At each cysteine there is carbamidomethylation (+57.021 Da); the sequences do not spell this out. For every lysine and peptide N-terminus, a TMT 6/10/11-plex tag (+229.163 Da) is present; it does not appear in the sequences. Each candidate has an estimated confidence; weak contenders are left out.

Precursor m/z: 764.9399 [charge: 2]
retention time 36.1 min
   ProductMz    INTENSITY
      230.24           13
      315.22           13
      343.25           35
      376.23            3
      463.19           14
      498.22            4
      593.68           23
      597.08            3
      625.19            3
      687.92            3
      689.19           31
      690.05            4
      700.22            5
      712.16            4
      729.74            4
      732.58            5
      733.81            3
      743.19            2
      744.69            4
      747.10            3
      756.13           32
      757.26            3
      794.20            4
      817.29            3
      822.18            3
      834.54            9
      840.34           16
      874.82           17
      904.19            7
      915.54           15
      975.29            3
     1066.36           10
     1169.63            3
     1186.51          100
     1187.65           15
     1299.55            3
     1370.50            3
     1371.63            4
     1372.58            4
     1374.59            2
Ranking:
1) IPNASQPESK | confident
Molecular formula: C61[13C]8H115N15[15N]2O21; Calculated mass: 1527.8663 Da; Precursor mass error: -0.7 ppm; Backbone bonds with an ion: 7 of 9; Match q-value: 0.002; Protein match: 14-3-3 protein zeta/delta (Ywhaz, P63101); Position in protein: 106-115; Species: Mus musculus; Observed mass: 1527.865 Da; Residues the ladder does not order: P2-N3, P7-E8
Peak labels: [(1186.51, "y9+"), (343.25, "b1+"), (756.13, "prec-H2O++"), (689.19, "y4+"), (593.68, "y9++"), (840.34, "b6+"), (1187.65, "y9+ iso1"), (463.19, "y2+"), (315.22, "a1+"), (1066.36, "b8+"), (904.19, "y6+"), (690.05, "y4+ iso1"), (712.16, "b5+"), (376.23, "y1+"), (625.19, "b4+"), (975.29, "y7+"), (822.18, "b6-H2O+"), (817.29, "y5+")]

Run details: Species of origin: Mus musculus. Protease used: trypsin. Precursor fragmentation: CID. Low-resolution MS/MS; allow 0.5 m/z on fragment masses.